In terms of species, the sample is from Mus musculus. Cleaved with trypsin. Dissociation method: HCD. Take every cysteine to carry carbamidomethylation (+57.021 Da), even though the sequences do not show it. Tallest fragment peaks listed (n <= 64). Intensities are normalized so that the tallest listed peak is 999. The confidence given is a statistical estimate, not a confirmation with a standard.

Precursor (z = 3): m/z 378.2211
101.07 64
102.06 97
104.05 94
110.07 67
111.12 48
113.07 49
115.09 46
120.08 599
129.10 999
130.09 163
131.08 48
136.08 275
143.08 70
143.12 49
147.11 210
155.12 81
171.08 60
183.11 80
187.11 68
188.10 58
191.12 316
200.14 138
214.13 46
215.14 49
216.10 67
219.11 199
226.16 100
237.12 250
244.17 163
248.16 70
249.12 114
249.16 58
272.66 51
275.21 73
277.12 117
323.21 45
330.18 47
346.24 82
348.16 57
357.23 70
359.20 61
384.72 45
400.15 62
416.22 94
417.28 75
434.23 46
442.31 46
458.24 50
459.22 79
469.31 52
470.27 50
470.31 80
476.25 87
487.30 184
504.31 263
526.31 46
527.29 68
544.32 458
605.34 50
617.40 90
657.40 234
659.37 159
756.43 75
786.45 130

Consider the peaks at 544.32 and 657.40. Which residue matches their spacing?
Gap of 113.08 observed, consistent with residue mass 113.08 for leucine or isoleucine (L/I).

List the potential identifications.
KAFEIGPRSK (prob. 0.99)

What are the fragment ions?
y1: 147.11
y4: 487.30
y5: 544.32
y5^2: 272.66
y6: 657.40
y7: 786.45
b2: 200.14
b4: 476.25
y1-H2O: 129.10
y1-NH3: 130.09
y4-NH3: 470.27
y5-H2O: 526.31
y5-NH3: 527.29
y7-H2O^2: 384.72
b2-NH3: 183.11
b3-NH3: 330.18
b4-H2O: 458.24
b4-NH3: 459.22
int(AFE): 348.16
immonium E: 102.06
immonium F: 120.08
Likely co-fragmented peptide: NTSDVISAAKK, 3+, precursor 378.54. Ions: b2 216.10, y2 275.21, y3 346.24, y4 417.28, y5 504.31, y6 617.40